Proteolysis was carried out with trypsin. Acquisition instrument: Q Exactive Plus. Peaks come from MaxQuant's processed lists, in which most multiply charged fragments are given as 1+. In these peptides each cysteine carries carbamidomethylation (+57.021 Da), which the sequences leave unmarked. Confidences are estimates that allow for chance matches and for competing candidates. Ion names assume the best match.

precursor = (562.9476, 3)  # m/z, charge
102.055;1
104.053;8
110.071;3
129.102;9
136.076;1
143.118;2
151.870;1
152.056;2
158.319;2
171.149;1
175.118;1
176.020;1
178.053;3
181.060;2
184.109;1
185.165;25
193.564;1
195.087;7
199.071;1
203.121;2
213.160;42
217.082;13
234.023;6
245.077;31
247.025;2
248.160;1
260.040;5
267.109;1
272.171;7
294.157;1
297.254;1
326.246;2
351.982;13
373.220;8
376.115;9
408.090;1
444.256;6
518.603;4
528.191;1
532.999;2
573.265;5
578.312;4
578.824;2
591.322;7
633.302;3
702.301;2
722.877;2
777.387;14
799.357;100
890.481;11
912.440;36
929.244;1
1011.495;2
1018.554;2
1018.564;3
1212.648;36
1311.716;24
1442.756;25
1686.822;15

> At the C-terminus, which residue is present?
Arginine, R.

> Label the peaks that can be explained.
y1	175.118
y3	373.220
y4	444.256
y5	591.322
y7	777.387
y8	890.481
y9	1018.564
y10 2+	578.312
y11	1212.648
y12	1311.716
y13	1442.756
b2	245.077
b3	376.115
a2	217.082
precursor	1686.822
VGH internal	294.157
imm(E)	102.055
imm(M)	104.053
imm(H)	110.071

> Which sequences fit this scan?
DEMVGHKLGEFAPTR [confident, 98%]

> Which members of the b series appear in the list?
b2 and b3.

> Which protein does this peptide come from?
Small ribosomal subunit protein uS19 (rpsS, P0A7U5), residues 64 to 78.